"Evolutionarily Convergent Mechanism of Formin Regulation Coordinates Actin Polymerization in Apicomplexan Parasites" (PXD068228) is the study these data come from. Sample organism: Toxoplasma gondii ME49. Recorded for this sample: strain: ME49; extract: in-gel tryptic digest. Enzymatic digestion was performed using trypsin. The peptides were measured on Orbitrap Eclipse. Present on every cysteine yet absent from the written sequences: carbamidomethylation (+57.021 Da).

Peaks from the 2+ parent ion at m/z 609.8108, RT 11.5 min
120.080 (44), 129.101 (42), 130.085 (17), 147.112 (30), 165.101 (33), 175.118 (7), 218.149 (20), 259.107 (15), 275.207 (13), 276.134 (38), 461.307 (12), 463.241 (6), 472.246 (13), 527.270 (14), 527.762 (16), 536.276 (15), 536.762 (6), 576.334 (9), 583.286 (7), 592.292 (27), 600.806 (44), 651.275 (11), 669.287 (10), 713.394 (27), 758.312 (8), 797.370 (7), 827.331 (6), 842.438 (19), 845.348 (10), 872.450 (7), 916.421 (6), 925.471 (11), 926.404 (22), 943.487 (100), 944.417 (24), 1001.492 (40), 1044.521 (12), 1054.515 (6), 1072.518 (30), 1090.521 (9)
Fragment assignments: immonium F 120.080, y1-H2O 129.101, y1-NH3 130.085, y1 147.112, b2-NH3 259.107, y2 275.207, b2 276.134, y4 461.307, y8-H2O²⁺ 463.241, y8²⁺ 472.246, y9-H2O²⁺ 527.270, y9-NH3²⁺ 527.762, y9²⁺ 536.276, b9²⁺ 536.762, y5 576.334, precursor-H2O²⁺ 600.806, y6 713.394, b6 758.312, b7-H2O 827.331, y7 842.438, b7 845.348, a8 916.421, y8-H2O 925.471, b8-H2O 926.404, y8 943.487, b8 944.417, b9-H2O 1054.515, b9 1072.518
Matches:
  FQTEHDSVKK (prob. 99%)
Precursor error: +2.5 ppm | Share of listed intensity explained: 76% | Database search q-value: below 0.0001 | Source protein: Kinesin heavy chain, putative (TGME49_273560, A0A125YU28) | Residues: 894-903 | Taxon: Toxoplasma gondii | Order not fixed by the main ion series: none